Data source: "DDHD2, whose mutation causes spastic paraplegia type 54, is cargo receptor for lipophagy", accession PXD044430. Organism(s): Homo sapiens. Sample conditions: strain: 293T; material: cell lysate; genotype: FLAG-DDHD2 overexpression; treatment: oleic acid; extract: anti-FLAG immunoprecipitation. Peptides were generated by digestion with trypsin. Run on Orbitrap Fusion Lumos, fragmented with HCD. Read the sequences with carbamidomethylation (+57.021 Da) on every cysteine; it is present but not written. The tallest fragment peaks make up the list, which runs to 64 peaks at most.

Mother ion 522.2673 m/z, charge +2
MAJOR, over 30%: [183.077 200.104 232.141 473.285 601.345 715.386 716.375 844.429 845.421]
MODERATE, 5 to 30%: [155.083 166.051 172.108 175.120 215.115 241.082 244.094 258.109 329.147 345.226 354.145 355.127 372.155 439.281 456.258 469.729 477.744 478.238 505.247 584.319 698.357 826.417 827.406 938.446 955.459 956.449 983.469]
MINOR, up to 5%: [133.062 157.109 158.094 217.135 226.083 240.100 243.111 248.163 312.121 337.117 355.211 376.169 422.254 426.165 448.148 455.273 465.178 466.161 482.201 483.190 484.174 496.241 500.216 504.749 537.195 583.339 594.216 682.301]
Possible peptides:
1) AQENQQIGR: 99%
Modified residues: none | Explained intensity: 68% | Backbone bonds with an ion: 7 of 8 | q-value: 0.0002 | From protein: Triacylglycerol hydrolase DDHD2 (DDHD2, O94830) | Location: 256-264 | Measured neutral mass: 1042.520 Da | Order taken from the database: A1-Q2
Matched peaks:
  157.109 y1-H2O+
  158.094 y1-NH3+
  172.108 a2+
  175.120 y1+
  183.077 b2-NH3+
  200.104 b2+
  215.115 y2-NH3+
  226.083 int. EN-H2O
  232.141 y2+
  240.100 int. QE-H2O
  243.111 int. NQ
  244.094 int. EN
  258.109 int. QE
  312.121 b3-NH3+
  329.147 b3+
  345.226 y3+
  354.145 int. QEN-H2O
  372.155 int. QEN
  426.165 b4-NH3+
  455.273 y4-H2O+
  456.258 y4-NH3+
  473.285 y4+
  477.744 y8-H2O++
  478.238 y8-NH3++
  584.319 y5-NH3+
  601.345 y5+
  698.357 y6-NH3+
  715.386 y6+
  826.417 y7-H2O+
  827.406 y7-NH3+
  844.429 y7+
  955.459 y8-NH3+